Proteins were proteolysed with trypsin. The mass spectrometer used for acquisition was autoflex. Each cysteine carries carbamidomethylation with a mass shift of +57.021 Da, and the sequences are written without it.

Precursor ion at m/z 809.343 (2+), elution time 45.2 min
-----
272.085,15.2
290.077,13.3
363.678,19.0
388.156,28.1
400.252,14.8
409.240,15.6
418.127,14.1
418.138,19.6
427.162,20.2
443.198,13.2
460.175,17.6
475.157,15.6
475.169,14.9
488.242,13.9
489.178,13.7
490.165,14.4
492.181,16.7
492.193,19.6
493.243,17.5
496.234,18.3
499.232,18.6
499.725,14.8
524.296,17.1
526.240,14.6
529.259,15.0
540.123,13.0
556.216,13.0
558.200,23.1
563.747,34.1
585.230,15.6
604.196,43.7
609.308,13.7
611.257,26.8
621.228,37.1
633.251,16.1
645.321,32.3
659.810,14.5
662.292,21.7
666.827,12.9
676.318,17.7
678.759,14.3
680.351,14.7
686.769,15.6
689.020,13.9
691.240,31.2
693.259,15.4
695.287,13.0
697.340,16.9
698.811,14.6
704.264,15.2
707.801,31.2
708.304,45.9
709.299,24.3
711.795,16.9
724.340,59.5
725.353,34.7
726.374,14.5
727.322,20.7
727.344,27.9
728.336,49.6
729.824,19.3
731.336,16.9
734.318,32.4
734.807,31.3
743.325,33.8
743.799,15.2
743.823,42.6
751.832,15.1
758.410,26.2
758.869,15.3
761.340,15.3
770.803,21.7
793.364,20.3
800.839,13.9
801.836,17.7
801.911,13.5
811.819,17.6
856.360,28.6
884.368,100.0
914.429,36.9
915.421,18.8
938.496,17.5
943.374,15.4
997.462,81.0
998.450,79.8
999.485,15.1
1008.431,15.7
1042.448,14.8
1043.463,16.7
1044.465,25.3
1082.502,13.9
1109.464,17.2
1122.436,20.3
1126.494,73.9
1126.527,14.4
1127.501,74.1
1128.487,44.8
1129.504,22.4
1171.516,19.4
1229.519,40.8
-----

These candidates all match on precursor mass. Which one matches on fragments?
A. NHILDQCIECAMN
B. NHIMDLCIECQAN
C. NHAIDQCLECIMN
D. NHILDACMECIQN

The answer is NHIMDLCIECQAN, option B.

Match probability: 0.99
Matched peaks:
ion	m/z
y4	492.193
y5	621.228
y6	734.318
y9	1122.436
b4	496.234
b5	611.257
b6	724.340
b7	884.368
b8	997.462
b8^2	499.232
b9	1126.494
b9^2	563.747
b11^2	707.801
b12^2	743.325
y4-NH3	475.157
y5-NH3	604.196
y12-NH3^2	743.799
b9-NH3	1109.464
b12-NH3^2	734.807
precursor-NH3^2	800.839
internal ECQ	418.138
internal ECQA	489.178
b11^2 isotope	708.304
b12^2 isotope	743.823
b9 isotope	1127.501